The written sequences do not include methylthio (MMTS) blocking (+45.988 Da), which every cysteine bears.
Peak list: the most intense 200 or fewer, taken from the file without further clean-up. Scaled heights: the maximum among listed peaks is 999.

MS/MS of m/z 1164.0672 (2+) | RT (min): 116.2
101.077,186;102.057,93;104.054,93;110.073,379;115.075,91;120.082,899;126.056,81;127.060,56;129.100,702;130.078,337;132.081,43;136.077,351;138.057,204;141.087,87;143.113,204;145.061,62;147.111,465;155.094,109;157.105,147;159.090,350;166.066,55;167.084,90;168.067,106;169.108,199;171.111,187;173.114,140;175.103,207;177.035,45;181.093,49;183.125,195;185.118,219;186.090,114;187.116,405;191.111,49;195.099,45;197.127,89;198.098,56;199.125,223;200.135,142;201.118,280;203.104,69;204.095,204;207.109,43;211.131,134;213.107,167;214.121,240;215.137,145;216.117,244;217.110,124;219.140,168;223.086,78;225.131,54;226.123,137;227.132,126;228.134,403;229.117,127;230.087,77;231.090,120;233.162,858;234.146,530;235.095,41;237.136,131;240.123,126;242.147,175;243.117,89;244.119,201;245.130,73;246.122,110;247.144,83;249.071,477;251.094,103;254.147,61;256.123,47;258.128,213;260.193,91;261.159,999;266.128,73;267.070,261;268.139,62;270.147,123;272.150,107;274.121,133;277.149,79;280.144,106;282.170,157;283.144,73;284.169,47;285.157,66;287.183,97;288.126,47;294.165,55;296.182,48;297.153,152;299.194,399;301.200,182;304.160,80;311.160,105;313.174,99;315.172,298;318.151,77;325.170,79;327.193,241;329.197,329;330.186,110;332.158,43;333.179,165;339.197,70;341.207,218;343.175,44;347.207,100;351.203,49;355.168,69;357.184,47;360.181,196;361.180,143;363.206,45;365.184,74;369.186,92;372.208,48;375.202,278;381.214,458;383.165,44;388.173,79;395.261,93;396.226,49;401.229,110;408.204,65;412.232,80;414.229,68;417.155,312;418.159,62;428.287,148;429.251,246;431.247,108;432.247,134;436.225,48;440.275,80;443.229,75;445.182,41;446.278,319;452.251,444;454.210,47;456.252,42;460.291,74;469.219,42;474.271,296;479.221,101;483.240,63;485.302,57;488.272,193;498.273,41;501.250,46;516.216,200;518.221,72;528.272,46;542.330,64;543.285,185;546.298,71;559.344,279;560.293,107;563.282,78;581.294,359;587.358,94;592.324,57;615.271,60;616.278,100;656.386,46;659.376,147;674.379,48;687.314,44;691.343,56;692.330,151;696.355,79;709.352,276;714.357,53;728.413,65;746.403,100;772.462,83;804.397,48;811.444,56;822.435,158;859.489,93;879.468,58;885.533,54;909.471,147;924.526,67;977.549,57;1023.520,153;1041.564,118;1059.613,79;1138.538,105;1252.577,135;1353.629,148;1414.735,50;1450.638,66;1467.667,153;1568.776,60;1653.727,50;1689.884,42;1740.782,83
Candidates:
#1 LFVGGISWNTNDNSLQEAFSK [99%]
Error: -1.3 ppm | Matched intensity: 28%
Annotated peaks: 147.111 y1, 234.146 y2, 381.214 y3, 452.251 y4, 581.294 y5, 709.352 y6, 822.435 y7, 909.471 y8, 1023.520 y9, 1138.538 y10, 1252.577 y11, 1353.629 y12, 1467.667 y13, 1740.782 y15, 261.159 b2, 474.271 b5, 587.358 b6, 363.206 y3-H2O, 563.282 y5-H2O, 691.343 y6-H2O, 692.330 y6-NH3, 1450.638 y13-NH3, 233.162 a2, 446.278 a5, 228.134 internal GGI, 120.082 immonium F, 159.090 immonium W

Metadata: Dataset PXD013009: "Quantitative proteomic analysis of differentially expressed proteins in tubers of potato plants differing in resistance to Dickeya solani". Sample species: Solanum tuberosum. Recorded for this sample: material: tuber tissue. Proteolytic enzyme: trypsin. Tandem mass spectra were obtained on Q Exactive.